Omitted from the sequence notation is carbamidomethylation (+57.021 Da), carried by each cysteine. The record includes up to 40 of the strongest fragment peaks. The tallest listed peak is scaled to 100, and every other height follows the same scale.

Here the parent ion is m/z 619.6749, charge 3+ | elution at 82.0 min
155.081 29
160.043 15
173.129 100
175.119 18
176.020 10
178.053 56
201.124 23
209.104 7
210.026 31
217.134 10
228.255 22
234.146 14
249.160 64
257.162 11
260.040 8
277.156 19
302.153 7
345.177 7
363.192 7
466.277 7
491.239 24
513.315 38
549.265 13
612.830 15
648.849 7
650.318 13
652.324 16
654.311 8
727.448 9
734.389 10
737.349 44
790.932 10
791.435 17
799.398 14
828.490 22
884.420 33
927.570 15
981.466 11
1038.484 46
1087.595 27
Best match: YILTAAHCVTTLPAGLR [confident]
Mods: only the fixed ones; Theoretical neutral mass: 1855.9978 Da; Explained intensity: 32%; Precursor neutral mass: 1856.003 Da
What each peak is: y1+ +R at 175.119; y5+ at 513.315; y5++ at 257.162; y7+ +TL at 727.448; y8+ +T at 828.490; y9+ +V at 927.570; y10+ +C at 1087.595; y11++ +H at 612.830; y14++ +TAA at 734.389; y15++ +L at 790.932; b2+ +YI at 277.156; a2+ at 249.160; y15++ isotope at 791.435
Likely also present: SLGPFSTWESK/2 at m/z 619.81, with b2+ at 201.124; y2+ at 234.146; y4+ at 549.265; y5+ at 650.318; y6+ at 737.349; y7+ at 884.420; y8+ at 981.466; y9+ at 1038.484

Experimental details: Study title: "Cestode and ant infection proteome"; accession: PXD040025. Organism: Temnothorax nylanderi. Enzyme: trypsin. Fragmentation by HCD; spectra measured on Q Exactive HF.